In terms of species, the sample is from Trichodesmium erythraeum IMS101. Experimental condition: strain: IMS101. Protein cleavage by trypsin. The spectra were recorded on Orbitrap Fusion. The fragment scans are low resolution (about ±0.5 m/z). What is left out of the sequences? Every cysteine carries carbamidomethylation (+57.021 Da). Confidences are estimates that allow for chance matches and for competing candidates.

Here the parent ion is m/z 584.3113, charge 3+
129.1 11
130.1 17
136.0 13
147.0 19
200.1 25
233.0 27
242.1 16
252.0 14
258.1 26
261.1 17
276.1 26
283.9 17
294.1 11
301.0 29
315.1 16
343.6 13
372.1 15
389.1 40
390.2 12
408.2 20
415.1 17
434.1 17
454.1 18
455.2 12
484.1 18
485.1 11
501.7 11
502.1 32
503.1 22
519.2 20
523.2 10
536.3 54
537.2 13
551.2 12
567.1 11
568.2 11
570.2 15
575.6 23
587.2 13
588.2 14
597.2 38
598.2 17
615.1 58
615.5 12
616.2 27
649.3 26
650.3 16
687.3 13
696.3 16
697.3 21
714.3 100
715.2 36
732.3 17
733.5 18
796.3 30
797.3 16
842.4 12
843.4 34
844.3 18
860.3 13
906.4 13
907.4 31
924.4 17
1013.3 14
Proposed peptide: YHNSLVIQM(ox)LFLEK
Chance of being right: 99%
Mods: oxidation on M9
Backbone bonds with an ion: 12 of 13
Species: Trichodesmium erythraeum
Measured neutral mass: 1749.912 Da
Stretches of unproven order: Y1-H2
Fragment assignments:
b6 714.3
b5 615.1
y4 536.3
y3 389.1
b5-H2O 597.2
b6 isotope 715.2
b4 502.1
y7-NH3 907.4
y6 796.3
b2 301.0
y2-H2O 258.1
y2 276.1
y5 649.3
b6-NH3 697.3
y8 2+ or y4-NH3 519.2
y1 147.0
b4-H2O 484.1
y7 924.4
b3 415.1
y6 isotope 797.3
b6-H2O 696.3
y3-NH3 372.1
a5 587.2
y4 isotope 537.2
y3 isotope 390.2